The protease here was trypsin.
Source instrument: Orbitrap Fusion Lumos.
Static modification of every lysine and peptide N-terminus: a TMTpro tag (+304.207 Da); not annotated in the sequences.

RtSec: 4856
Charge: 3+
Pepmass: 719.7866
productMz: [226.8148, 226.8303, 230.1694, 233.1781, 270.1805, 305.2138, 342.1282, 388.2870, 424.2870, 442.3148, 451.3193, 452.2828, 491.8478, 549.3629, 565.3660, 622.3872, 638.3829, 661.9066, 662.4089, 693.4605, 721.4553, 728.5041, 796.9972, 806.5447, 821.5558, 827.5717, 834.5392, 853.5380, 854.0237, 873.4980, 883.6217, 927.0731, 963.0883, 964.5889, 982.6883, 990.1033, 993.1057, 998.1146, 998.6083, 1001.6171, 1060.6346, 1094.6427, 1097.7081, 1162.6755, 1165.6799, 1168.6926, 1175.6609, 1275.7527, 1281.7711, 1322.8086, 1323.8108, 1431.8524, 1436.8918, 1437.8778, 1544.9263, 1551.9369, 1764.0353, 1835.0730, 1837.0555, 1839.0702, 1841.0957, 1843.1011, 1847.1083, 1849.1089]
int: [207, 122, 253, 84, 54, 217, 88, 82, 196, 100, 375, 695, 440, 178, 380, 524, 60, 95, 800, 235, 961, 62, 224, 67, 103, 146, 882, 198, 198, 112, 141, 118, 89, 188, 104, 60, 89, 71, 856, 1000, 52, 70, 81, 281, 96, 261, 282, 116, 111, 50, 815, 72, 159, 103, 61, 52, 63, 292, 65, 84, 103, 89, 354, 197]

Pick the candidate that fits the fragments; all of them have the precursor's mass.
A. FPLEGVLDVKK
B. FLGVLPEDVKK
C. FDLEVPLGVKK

B, namely FLGVLPEDVKK.

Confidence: 99%
Fragment annotation: 451.3193 -> y1 +K, 883.6217 -> y2 +K, 442.3148 -> y2(2+), 982.6883 -> y3 +V, 491.8478 -> y3(2+), 1097.7081 -> y4 +D, 549.3629 -> y4(2+), 1323.8108 -> y6 +PE, 662.4089 -> y6(2+), 1436.8918 -> y7 +L, 796.9972 -> y9(2+) +GV, 853.5380 -> y10(2+) +L, 452.2828 -> b1 +F, 565.3660 -> b2 +L, 622.3872 -> b3 +G, 721.4553 -> b4 +V, 834.5392 -> b5 +L, 1060.6346 -> b7 +PE, 1175.6609 -> b8 +D, 854.0237 -> b10(2+) +VK, 424.2870 -> a1, 693.4605 -> a4, 806.5447 -> a5, 270.1805 -> int. LGV, 342.1282 -> int. PED, 873.4980 -> int. PEDVK, 305.2138 -> cleaved tag